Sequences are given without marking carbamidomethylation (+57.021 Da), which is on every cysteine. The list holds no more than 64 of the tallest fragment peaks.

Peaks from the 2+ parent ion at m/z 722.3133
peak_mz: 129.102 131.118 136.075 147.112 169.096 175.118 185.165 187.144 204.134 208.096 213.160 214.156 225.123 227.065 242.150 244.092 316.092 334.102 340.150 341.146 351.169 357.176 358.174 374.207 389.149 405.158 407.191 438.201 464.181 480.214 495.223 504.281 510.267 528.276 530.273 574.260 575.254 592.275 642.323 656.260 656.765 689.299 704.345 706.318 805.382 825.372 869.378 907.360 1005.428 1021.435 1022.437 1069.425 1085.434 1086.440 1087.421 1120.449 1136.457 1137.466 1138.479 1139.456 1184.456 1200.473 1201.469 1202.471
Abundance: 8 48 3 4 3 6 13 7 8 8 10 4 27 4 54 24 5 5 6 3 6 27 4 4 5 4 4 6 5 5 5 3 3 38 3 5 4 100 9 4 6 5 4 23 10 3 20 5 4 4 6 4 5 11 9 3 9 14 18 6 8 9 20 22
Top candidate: LQDW[+31.9898]YNPGSM[+15.9949]GK [90%]
Mods: dioxidation on W4 and oxidation on M10 | Chemical formula: C62H90N16O22S | Theoretical neutral mass: 1442.6136 Da | Error: -1.1 ppm | Matched intensity: 63% | Protein: Photosystem I chlorophyll a/b-binding protein 3-1, chloroplastic (LHCA3, Q9SY97) | Location: 171-182 | Taxon: Arabidopsis thaliana
Peak identities: 592.275 (y6), 242.150 (b2), 528.276 (y6-CH4SO), 225.123 (b2-NH3), 357.176 (b3), 244.092 (internal-QD), 706.318 (y7), 1202.471 (y10), 869.378 (y8), 1138.479 (y10-CH4SO), 805.382 (y8-CH4SO), 642.323 (y7-CH4SO), 129.102 (y1-H2O), 204.134 (y2), 1184.456 (y10-H2O), 438.201 (y4), 340.150 (b3-NH3), 351.169 (y3), 656.765 (y11-H2O++), 389.149 (internal-PGSM[+15.9949]), 574.260 (y6-H2O), 495.223 (y5), 334.102 (internal-DW[+31.9898]), 147.112 (y1), 214.156 (a2), 136.075 (imm Y)

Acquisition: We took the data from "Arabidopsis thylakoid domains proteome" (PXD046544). This one is from Arabidopsis thaliana. The study maps the protein composition of thylakoid membrane domains (grana, grana margins or connecting domain, curvature, stroma lamellae) in Arabidopsis. Thylakoids were fractionated by digitonin solubilisation and differential centrifugation, and fractions were analysed by shotgun proteomics. The two runs here are a grana and a stroma lamellae fraction. Sample conditions: strain: Col-0; genotype: wild type; material: thylakoid stroma lamellae fraction. The sample was digested using trypsin. How were the spectra acquired? On Q Exactive, using HCD.